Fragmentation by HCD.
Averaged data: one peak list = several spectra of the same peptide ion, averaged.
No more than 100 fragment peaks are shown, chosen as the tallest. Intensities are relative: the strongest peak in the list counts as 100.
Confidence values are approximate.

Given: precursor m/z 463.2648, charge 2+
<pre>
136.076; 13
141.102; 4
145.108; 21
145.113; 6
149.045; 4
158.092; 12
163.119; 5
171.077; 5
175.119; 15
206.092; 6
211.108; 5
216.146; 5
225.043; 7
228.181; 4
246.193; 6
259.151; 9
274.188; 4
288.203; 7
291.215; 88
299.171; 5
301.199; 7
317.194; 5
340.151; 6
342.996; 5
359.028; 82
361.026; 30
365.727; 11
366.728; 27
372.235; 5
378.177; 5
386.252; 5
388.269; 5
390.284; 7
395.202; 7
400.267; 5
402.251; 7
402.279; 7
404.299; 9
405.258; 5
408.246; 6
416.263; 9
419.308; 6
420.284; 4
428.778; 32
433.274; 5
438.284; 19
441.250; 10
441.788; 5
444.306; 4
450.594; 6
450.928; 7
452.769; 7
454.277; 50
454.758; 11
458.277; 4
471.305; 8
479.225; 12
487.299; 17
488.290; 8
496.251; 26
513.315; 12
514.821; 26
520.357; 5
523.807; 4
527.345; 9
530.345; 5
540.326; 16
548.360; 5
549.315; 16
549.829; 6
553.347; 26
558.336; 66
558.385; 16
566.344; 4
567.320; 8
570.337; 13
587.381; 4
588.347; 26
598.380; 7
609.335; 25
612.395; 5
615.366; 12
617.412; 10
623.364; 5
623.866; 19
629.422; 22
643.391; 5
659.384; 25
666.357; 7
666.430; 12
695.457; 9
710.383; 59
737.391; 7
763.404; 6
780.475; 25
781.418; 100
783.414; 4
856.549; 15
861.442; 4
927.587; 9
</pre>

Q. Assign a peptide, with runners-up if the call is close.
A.
1) [iTRAQ4plex]-ATITGYR [almost certain]

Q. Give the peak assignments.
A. 710.383 = y6, 496.251 = y4, 588.347 = b5, 609.335 = y5, 145.108 = whole tag, 175.119 = y1, 570.337 = b5-H2O, 136.076 = immonium Y, 158.092 = y1-NH3, 513.315 = b4-H2O, 479.225 = y4-NH3, 395.202 = y3, 402.279 = a3, 317.194 = b2, 216.146 = b1, 378.177 = y3-NH3

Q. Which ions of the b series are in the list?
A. b1, b2 and b5.

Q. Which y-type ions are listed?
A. y1, y3, y4, y5 and y6.

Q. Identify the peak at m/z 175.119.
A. The ion y1 gives the peak at m/z 175.119; it corresponds to the last residue (R), charge 1+.